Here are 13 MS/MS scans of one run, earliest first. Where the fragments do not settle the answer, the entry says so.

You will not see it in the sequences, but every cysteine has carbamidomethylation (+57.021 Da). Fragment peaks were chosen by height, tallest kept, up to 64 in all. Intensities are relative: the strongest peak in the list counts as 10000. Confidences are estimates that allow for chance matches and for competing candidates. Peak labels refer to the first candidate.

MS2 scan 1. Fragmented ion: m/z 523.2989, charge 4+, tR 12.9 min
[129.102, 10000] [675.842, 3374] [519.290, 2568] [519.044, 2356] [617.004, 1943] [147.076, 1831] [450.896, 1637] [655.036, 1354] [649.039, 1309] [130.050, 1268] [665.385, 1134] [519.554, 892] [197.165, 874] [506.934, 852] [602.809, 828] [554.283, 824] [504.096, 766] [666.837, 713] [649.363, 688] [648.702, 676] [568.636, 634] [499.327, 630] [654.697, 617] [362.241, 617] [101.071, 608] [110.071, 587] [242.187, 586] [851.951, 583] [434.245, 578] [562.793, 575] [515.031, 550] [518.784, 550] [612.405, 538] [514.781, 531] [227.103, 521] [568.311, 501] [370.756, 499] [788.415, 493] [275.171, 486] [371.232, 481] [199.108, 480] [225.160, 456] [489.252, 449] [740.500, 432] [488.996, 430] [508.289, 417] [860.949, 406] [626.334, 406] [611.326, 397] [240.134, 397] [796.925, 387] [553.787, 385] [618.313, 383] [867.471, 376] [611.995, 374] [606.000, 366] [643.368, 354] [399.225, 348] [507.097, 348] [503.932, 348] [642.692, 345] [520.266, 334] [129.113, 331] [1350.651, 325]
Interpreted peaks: -
Top candidate: none found

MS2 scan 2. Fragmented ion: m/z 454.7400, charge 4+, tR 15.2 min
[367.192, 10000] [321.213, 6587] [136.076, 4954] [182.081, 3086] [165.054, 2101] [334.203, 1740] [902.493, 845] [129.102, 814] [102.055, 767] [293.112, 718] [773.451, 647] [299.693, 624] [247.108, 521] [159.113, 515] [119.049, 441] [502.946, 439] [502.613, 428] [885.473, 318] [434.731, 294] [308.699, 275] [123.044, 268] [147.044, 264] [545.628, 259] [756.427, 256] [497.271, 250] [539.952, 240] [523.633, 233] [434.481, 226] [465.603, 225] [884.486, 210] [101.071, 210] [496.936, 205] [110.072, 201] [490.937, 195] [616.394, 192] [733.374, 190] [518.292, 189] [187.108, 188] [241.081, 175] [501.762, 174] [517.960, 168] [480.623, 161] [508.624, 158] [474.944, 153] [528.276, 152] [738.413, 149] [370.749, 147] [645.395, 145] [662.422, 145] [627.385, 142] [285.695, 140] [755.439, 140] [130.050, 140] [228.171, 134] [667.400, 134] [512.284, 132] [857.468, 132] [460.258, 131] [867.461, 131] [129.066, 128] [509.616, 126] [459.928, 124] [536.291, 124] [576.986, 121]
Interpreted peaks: -
Top candidate: unidentified

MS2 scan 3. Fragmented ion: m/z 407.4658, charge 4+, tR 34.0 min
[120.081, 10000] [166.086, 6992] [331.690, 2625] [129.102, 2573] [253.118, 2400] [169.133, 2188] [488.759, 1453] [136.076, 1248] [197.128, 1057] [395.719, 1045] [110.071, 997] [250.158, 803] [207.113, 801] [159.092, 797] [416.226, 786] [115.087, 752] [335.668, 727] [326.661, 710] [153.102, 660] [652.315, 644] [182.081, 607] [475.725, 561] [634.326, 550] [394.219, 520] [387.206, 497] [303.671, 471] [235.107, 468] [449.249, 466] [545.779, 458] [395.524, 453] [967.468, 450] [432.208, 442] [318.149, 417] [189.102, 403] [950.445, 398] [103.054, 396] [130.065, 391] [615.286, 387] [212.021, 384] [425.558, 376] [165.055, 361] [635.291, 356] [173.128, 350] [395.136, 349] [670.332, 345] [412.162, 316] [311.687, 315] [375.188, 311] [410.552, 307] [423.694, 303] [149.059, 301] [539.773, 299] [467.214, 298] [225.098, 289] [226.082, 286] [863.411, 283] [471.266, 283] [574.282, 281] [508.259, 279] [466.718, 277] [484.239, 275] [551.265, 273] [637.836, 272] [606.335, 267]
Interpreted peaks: Imm-F 120.081; y(1) 166.086; b(8)(2+) 475.725; b(7)(2+) 432.208; b(8) 950.445; b(7)-NH3(2+) 423.694; b(8)-NH3(2+) 467.214; b(7) 863.411; b(8)-H2O(2+) 466.718
Top candidate: TTEERFVSTPSILF, 60%; or something else, 40%

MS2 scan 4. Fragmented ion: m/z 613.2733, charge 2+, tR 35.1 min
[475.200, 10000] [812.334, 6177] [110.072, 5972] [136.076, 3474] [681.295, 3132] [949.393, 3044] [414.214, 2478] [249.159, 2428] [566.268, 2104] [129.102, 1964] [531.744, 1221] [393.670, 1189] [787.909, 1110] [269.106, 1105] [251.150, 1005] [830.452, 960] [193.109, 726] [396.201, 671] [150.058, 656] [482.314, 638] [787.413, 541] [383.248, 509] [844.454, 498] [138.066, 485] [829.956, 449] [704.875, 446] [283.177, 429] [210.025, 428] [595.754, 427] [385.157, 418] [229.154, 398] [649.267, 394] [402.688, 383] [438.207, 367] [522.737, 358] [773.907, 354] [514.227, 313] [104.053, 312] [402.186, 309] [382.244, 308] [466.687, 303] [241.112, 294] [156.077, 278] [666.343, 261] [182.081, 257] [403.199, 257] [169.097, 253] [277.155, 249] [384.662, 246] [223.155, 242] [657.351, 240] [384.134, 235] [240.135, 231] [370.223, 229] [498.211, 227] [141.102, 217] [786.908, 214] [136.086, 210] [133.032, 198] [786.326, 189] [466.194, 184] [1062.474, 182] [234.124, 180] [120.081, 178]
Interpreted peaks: y(8)(2+) 475.200; y(7) 812.334; Imm-H 110.072; Imm-Y 136.076; y(6) 681.295; y(8) 949.393; b(3) 414.214; a(2) 249.159; y(5) 566.268; y(9)(2+) 531.744; int(HM) 269.106; int(LH) 251.150; b(3)-H2O 396.201; b(9)(2+) 522.737; b(9)-NH3(2+) 514.227; Imm-M 104.053; y(8)-NH3(2+) 466.687; int(HM-CO) 241.112; y(1) 182.081; b(2) 277.155; int(LH-CO) 223.155; int(HMD) 384.134; y(8)-H2O(2+) 466.194; y(9) 1062.474
Top candidate: YLHMDGRGNY, 95%

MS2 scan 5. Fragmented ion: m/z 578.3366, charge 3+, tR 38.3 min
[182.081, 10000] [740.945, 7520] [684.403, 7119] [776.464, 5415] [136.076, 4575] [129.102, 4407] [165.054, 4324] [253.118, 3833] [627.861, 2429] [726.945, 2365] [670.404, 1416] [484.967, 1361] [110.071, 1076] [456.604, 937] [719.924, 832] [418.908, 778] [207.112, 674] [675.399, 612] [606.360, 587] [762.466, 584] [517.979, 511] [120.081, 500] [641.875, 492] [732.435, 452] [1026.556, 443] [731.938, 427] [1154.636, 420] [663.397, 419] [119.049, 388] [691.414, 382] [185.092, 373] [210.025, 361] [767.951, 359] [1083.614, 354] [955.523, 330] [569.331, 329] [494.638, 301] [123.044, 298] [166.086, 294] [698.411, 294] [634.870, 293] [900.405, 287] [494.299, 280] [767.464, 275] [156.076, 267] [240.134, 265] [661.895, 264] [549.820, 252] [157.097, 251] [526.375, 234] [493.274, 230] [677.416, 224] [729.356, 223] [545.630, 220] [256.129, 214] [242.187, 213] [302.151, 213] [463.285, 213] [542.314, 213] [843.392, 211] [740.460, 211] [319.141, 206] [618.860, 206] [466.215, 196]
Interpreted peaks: y(1) 182.081; b(13)(2+) 740.945; b(12)(2+) 684.403; b(14)(2+) 776.464; Imm-Y 136.076; a(2) 129.102; y(2) 253.118; b(11)(2+) 627.861; b(12)-H2O(2+) 675.399; b(13)-NH3(2+) 732.435; b(13)-H2O(2+) 731.938; b(14)-NH3(2+) 767.951; b(14)-H2O(2+) 767.464; b(2) 157.097; b(5) 526.375; a(3) 242.187; b(11)-H2O(2+) 618.860
Top candidate: VGIKKKEERADLIAY, 90%

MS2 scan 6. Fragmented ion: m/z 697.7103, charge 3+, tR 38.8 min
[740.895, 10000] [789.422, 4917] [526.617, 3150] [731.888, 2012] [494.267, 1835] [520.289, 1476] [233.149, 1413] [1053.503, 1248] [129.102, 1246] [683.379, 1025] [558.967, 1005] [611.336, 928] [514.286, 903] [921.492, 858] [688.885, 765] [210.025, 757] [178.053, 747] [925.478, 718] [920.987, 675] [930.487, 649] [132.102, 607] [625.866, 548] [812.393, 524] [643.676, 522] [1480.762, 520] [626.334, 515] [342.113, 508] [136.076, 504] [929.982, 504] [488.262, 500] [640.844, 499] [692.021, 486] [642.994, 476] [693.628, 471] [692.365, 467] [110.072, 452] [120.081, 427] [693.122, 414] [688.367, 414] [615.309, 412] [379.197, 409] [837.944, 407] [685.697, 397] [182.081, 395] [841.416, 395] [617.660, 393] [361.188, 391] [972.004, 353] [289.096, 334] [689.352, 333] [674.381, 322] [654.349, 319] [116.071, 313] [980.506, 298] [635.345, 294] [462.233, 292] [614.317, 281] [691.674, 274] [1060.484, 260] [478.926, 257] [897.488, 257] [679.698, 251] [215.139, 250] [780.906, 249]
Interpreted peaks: b(13)(2+) 740.895; b(14)(2+) 789.422; b(13)-H2O(2+) 731.888; y(2) 233.149; b(12)(2+) 683.379; y(6) 611.336; y(5) 514.286; b(17)-NH3(2+) 921.492; b(17)-H2O(2+) 920.987; b(17)(2+) M+1 930.487; y(1) 132.102; b(11)(2+) 625.866; b(13) 1480.762; b(17)(2+) 929.982; precursor-NH3(3+) 692.021; int(PPPS) 379.197; b(15)(2+) 837.944; b(18)-NH3(2+) 972.004; b(12)-H2O(2+) 674.381; b(18)(2+) 980.506; y(2)-H2O 215.139; b(14)-NH3(2+) 780.906
Top candidate: VVRKPAQSRLDDDPPPSTL, 90%

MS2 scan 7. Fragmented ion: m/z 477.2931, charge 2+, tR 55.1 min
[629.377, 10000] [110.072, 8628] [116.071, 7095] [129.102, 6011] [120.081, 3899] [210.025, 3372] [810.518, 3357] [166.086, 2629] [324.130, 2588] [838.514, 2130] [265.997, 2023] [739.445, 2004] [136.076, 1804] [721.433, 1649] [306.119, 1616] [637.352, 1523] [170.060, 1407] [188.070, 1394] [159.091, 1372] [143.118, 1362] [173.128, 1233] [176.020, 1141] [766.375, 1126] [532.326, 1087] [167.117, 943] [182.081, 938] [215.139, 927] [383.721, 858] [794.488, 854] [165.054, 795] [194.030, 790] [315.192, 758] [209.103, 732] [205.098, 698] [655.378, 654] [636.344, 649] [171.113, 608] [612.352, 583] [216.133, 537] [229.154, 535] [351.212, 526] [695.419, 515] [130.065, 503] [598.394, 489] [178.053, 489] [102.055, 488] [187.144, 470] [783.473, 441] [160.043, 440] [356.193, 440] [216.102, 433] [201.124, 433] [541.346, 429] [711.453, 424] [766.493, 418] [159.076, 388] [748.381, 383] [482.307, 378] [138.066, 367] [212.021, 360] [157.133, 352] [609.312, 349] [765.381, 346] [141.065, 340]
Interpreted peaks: y(1) 116.071; a(8) 810.518; b(8) 838.514; b(7) 739.445; b(7)-H2O 721.433; a(2) 173.128; y(2) 215.139; b(2) 201.124; b(5) 541.346; a(7) 711.453
Top candidate: ISRLAPTVP, 75%; or something else, 25%

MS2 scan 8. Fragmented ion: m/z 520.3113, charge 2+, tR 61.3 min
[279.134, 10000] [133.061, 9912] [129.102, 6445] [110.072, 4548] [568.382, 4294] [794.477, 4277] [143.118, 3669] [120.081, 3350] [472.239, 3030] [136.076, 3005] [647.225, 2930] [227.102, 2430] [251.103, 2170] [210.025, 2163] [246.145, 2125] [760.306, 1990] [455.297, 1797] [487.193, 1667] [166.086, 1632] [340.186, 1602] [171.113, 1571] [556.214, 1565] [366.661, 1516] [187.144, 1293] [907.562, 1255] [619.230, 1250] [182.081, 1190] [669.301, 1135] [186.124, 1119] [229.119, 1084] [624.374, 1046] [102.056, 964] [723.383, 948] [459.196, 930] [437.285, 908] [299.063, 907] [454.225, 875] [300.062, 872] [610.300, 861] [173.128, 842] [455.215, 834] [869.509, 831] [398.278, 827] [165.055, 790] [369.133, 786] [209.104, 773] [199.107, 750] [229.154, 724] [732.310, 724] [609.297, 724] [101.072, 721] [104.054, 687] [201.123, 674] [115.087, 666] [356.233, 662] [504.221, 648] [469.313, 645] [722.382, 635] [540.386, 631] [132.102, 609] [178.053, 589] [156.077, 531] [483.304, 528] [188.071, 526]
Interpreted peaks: -
Top candidate: none found

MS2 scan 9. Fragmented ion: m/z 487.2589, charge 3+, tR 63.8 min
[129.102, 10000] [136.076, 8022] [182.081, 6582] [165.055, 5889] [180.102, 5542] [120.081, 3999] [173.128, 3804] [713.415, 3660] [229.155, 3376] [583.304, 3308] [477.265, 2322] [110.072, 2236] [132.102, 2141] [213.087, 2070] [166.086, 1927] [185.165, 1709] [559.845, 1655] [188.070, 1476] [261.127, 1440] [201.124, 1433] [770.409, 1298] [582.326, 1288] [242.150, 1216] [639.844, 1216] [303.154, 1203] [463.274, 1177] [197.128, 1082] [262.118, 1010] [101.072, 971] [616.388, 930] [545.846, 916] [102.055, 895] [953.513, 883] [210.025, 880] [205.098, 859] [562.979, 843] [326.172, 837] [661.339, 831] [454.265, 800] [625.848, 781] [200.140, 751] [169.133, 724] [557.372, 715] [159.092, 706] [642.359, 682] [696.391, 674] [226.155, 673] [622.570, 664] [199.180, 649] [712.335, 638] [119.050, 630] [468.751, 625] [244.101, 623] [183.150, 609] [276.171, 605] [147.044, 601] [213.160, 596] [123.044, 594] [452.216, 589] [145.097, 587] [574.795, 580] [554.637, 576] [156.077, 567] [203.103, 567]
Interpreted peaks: Imm-Y 136.076; y(1) 182.081; Imm-F 120.081; b(10)(2+) 583.304; b(8)(2+) 477.265; Imm-H 110.072; b(11)(2+) 639.844; b(8) 953.513; int(LPD) 326.172; b(8)-NH3(2+) 468.751; b(2) 276.171; b(10)-NH3(2+) 574.795
Top candidate: KFKSPDHLPDLY, 80%; or something else, 20%

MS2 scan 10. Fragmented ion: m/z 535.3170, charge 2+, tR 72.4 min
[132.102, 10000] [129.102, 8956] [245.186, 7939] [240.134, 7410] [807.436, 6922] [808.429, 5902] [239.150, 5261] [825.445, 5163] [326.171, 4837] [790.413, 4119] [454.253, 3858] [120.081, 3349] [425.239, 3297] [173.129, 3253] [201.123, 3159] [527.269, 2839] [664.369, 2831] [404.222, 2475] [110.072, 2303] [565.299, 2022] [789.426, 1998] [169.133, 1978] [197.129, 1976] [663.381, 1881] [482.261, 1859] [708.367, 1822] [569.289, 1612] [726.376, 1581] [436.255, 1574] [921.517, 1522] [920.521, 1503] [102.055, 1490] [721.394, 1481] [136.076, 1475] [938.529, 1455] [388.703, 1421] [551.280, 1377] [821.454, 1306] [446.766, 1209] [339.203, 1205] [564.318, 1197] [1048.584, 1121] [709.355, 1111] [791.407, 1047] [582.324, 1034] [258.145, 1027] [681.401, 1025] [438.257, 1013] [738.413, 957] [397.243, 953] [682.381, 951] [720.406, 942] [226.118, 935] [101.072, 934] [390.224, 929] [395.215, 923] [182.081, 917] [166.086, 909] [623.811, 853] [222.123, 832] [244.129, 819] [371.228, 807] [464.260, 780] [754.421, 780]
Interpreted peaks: y(1) 132.102; y(2) 245.186; b(2)-NH3 240.134; b(8)-H2O 807.436; b(2)-H2O 239.150; b(8) 825.445; int(PVE) 326.171; int(PVEV) 425.239; int(SL-CO) 173.129; int(SL) 201.123; b(6)-NH3 664.369; b(8)-H2O(2+) 404.222; b(5)-NH3 565.299; int(PV-CO) 169.133; int(PV) 197.129; b(6)-H2O 663.381; int(PVEVG) 482.261; int(PVEVGS) 569.289; b(4)-NH3 436.255; b(9)-H2O M+1 921.517; b(9)-H2O 920.521; Imm-E 102.055; b(9) 938.529; b(5)-H2O 564.318; b(5) 582.324; int(GSL) 258.145; b(7) 738.413; b(7)-H2O 720.406; int(VGS-H2O) 226.118; a(1) 101.072; int(VGS) 244.129; y(4)-H2O 371.228
Top candidate: QKPVEVGSLL, 99%

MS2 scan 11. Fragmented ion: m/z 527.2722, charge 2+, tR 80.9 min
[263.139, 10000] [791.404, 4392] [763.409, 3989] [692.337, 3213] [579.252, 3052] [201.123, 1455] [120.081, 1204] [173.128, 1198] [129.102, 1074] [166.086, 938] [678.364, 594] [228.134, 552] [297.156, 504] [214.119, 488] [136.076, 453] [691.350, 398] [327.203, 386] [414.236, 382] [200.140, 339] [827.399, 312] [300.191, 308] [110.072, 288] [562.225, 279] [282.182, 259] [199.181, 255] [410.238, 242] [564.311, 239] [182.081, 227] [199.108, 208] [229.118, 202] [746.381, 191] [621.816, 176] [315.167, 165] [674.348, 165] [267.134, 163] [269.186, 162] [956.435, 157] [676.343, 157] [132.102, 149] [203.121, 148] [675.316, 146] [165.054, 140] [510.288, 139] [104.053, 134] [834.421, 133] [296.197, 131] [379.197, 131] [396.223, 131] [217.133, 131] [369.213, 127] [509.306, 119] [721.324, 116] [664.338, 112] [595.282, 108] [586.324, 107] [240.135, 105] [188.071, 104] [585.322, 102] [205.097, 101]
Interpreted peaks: y(2) 263.139; b(7) 791.404; a(7) 763.409; b(6) 692.337; b(5) 579.252; int(DI-CO) 201.123; Imm-F 120.081; y(1) 166.086; Imm-Y 136.076; b(5)-NH3 562.225; int(DI) 229.118; b(6)-NH3 675.316; a(6) 664.338
Top candidate: RYGSDIVPF, 85%; or something else, 15%

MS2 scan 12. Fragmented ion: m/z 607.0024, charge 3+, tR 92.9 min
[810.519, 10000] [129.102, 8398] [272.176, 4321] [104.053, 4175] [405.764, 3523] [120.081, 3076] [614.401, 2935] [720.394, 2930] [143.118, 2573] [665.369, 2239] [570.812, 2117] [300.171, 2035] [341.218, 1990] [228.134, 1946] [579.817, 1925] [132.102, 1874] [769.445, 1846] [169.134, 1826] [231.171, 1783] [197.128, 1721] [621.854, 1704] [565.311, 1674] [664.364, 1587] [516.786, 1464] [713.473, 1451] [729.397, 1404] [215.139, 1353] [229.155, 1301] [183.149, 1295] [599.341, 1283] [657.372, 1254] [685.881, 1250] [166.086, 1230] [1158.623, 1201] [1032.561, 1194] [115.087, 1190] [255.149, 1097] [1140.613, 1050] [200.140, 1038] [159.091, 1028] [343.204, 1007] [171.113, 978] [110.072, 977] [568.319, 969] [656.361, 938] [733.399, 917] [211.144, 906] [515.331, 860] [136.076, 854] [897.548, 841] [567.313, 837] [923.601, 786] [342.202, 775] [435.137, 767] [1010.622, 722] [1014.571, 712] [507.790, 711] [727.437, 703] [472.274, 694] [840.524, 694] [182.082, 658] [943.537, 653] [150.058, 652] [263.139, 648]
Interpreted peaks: a(2) 272.176; Imm-M 104.053; b(14)-H2O(2+) 720.394; b(2) 300.171; y(1) 132.102; y(2) 231.171; b(11)(2+) 621.854; b(10)(2+) 565.311; b(9)(2+) 516.786; b(14)(2+) 729.397; b(12)(2+) 657.372; b(13)(2+) 685.881; b(9) 1032.561; Imm-W 159.091; Imm-H 110.072
Top candidate: WLPKAHVEAPIAGSMVL, 99%

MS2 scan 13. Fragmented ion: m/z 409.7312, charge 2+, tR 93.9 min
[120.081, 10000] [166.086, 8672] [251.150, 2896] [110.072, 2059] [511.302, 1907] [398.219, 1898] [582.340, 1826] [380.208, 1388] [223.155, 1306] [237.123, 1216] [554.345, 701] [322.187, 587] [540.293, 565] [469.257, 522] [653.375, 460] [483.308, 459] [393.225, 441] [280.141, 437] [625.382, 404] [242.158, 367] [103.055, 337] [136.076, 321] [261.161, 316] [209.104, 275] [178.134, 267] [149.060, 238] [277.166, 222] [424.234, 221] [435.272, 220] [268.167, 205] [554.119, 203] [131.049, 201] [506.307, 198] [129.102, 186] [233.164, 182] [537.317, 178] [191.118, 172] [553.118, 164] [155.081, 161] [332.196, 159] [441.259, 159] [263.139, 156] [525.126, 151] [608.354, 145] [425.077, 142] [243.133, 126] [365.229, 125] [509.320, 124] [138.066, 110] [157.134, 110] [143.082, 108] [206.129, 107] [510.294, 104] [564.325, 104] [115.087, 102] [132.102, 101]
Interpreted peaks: Imm-F 120.081; y(1) 166.086; b(2) 251.150; Imm-H 110.072; b(4) 511.302; b(3) 398.219; b(5) 582.340; b(3)-H2O 380.208; a(2) 223.155; y(2) 237.123; a(5) 554.345; b(6) 653.375; a(4) 483.308; a(6) 625.382; int(LF) 261.161; int(LF-CO) 233.164; int(FIA) 332.196; int(AA) 143.082; b(5)-H2O 564.325; int(AA-CO) 115.087
Top candidate: HLFIAAF, 90%

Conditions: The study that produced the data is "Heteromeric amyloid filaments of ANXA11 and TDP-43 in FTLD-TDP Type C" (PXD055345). Organism(s): Homo sapiens. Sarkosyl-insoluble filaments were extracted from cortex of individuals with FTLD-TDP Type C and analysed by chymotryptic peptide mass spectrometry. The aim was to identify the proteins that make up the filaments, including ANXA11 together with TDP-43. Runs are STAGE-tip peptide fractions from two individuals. Conditions of this sample: material: prefrontal cortex, sarkosyl-insoluble filament extract; clinical group: FTLD-TDP type C; extract: sarkosyl-insoluble, chymotrypsin digest; fraction: 3. Digestion of the proteins employed chymotrypsin. The spectra come from Q Exactive Plus, and fragmentation was by HCD.